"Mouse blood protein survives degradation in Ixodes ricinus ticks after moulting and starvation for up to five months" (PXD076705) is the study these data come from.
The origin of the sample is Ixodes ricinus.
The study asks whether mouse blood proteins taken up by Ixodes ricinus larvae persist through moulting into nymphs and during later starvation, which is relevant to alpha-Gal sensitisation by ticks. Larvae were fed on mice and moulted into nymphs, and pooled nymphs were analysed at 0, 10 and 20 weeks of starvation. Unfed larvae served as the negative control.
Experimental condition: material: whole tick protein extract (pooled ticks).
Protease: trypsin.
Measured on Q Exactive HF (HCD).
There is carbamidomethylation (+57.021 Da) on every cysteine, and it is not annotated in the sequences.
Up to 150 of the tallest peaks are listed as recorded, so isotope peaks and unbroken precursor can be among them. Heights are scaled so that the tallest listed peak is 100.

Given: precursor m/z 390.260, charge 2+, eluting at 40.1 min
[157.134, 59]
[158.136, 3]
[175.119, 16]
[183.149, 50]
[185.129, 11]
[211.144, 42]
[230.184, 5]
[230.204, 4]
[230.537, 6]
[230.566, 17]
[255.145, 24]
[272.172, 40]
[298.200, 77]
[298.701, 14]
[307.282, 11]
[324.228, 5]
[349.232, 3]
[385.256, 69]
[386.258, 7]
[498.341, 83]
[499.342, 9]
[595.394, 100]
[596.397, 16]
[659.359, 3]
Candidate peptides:
#1 ALPLIPR (0.98)
Modifications: none | Calculated monoisotopic mass: 778.5065 Da | Explained intensity: 93% | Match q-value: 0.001 | Precursor neutral mass: 778.505 Da
Fragment matches:
595.39	y5
498.34	y4
298.20	y5^2
385.26	y3
157.13	a2
183.15	int(LP-28)
211.14	int(LP)
272.17	y2
255.15	y2-17
596.40	y5 isotope
175.12	y1
298.70	y5^2 isotope
185.13	b2
499.34	y4 isotope
386.26	y3 isotope
324.23	int(LPL)
158.14	a2 isotope